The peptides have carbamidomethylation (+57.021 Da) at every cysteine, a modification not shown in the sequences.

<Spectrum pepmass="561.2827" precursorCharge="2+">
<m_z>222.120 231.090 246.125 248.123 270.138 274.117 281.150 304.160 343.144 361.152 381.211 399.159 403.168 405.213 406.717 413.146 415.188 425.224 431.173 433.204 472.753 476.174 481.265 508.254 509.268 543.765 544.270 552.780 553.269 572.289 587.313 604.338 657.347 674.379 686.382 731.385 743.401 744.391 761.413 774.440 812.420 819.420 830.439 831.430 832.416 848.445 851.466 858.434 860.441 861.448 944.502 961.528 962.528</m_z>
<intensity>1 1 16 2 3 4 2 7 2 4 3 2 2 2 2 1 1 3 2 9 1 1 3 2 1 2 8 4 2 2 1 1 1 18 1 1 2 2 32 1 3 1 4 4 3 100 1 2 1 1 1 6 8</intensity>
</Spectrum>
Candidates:
1. CLSSLKEER | secure
Monoisotopic mass: 1120.5547 Da
Error: -3.4 ppm
Protein match: 6-phosphogluconate dehydrogenase, decarboxylating (Pgd, Q9DCD0)
Protein positions: 289-297
Measured neutral mass: 1120.551 Da
Peak assignments:
* 246.125 = a2
* 274.117 = b2
* 281.150 = y4^2
* 304.160 = y2
* 343.144 = b3-H2O
* 361.152 = b3
* 381.211 = y6^2
* 415.188 = y3-H2O
* 433.204 = y3
* 472.753 = y8-NH3^2
* 481.265 = y8^2
* 544.270 = y4-NH3
* 657.347 = y5-NH3
* 674.379 = y5
* 743.401 = y6-H2O
* 744.391 = y6-NH3
* 761.413 = y6
* 830.439 = y7-H2O
* 831.430 = y7-NH3
* 848.445 = y7
* 944.502 = y8-NH3
* 961.528 = y8

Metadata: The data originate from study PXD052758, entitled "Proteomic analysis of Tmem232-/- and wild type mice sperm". The biological material was derived from Mus musculus. Recorded for this sample: material: sperm from caudal epididymis; time: 8 weeks old; multiplexed genotypes: Tmem232 knockout and wild type. Digestion enzyme: trypsin. Instrument = timsTOF Pro. Multiply charged fragments may be listed at their singly charged m/z, since the data were charge-deconvoluted.